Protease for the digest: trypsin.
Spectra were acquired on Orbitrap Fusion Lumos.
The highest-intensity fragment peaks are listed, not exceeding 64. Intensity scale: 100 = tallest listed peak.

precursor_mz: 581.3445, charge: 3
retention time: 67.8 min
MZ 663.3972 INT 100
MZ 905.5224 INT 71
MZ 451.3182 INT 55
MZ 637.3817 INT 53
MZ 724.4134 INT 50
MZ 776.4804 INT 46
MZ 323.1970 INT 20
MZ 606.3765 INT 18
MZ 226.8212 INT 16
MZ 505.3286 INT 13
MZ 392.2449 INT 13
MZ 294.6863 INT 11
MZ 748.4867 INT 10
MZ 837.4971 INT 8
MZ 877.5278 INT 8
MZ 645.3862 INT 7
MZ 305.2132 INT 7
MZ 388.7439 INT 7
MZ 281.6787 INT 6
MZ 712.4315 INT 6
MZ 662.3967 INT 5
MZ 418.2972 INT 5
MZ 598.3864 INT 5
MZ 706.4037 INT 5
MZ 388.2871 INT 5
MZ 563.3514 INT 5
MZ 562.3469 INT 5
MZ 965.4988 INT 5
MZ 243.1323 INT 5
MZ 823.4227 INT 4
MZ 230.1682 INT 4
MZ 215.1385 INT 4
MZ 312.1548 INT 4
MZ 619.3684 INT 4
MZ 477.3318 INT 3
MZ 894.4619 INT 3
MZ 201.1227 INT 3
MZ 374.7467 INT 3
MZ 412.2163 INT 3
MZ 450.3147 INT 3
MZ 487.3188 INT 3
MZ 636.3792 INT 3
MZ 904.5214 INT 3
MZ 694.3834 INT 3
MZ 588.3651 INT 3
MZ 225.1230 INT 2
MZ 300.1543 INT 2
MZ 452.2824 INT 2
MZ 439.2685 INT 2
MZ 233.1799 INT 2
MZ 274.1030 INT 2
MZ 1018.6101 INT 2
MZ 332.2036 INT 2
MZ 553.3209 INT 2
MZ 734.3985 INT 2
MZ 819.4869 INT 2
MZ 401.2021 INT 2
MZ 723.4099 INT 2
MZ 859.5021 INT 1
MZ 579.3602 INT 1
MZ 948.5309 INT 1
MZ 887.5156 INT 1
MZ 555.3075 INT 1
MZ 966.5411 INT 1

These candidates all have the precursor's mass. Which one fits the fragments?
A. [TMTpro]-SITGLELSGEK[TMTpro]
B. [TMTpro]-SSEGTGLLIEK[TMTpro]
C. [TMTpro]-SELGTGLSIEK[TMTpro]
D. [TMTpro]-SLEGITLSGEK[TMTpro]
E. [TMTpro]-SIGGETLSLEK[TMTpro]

A.

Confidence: very likely
Alternative assignments: [TMTpro]-SITGLEISGEK[TMTpro] (long shot)
What each peak is under the best match: y1 (451.3182), y3 (637.3817), y4 (724.4134), y5 (837.4971), y6 (966.5411), b1 (392.2449), b2 (505.3286), b3 (606.3765), b4 (663.3972), b5 (776.4804), b6 (905.5224), b7 (1018.6101), y2-18 (562.3469), y2-18(2+) (281.6787), y3-18 (619.3684), y4-18 (706.4037), y5-18 (819.4869), y6-18 (948.5309), b2-18 (487.3188), b3-18 (588.3651), b4-18 (645.3862), b6-18 (887.5156), a2 (477.3318), a5 (748.4867), a6 (877.5278), internal-LS (201.1227), internal-IT (215.1385), internal-LE-18 (225.1230), internal-LE (243.1323), internal-SGE (274.1030), internal-GLE (300.1543), internal-TGLE (401.2021), cleaved tag (305.2132)